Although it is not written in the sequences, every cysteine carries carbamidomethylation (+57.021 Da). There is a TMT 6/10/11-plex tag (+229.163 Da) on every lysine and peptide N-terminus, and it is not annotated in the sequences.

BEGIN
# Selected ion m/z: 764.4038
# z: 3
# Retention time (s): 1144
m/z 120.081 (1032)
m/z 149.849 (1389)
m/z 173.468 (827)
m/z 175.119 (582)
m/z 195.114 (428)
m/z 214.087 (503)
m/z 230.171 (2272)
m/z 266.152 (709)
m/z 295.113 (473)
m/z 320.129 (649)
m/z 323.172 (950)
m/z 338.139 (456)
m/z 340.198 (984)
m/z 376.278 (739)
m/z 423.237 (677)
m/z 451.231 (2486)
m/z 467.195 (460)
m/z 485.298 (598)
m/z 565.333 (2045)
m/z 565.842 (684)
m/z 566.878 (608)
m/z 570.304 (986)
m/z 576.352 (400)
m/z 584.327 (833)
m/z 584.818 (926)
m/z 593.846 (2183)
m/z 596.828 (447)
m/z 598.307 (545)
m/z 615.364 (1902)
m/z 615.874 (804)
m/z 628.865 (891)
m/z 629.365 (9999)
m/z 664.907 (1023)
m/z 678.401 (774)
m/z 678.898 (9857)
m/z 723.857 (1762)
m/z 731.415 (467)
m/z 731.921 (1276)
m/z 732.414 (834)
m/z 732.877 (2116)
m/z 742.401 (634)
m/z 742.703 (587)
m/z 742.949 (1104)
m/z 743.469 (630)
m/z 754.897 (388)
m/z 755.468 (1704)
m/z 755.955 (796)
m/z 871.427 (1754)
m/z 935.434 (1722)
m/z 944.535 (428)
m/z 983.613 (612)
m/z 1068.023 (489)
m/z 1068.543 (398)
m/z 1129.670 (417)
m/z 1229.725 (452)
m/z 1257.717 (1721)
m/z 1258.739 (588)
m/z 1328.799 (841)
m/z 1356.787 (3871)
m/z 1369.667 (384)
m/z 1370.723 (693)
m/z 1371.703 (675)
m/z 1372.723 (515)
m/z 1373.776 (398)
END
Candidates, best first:
1. KAPSATDGAVPPAGQFM[Oxidation]TA, 80%
Precursor neutral mass: 2290.190 Da
Peak labels:
338.139: y3
935.434: y9
1129.670: b7
565.333: b7 2+
593.846: b8 2+
1257.717: b9
629.365: b9 2+
1356.787: b10
678.898: b10 2+
320.129: y3-H2O
467.195: y4-H2O
871.427: y9-CH4SO
1229.725: a9
1328.799: a10
195.114: PP internal
266.152: PPA internal
295.113: FM[Oxidation] internal
323.172: PPAG internal
451.231: PPAGQ internal
120.081: Imm-F
230.171: cleaved tag

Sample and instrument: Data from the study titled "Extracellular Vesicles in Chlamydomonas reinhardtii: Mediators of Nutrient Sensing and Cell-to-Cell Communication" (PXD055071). The sample material stems from Chlamydomonas reinhardtii. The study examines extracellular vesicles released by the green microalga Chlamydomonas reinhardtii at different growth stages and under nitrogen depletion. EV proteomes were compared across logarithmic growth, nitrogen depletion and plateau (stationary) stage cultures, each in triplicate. Sample details: material: extracellular vesicles from culture medium. Proteolytic enzyme: trypsin. The spectra come from Orbitrap Fusion, and fragmentation was by HCD.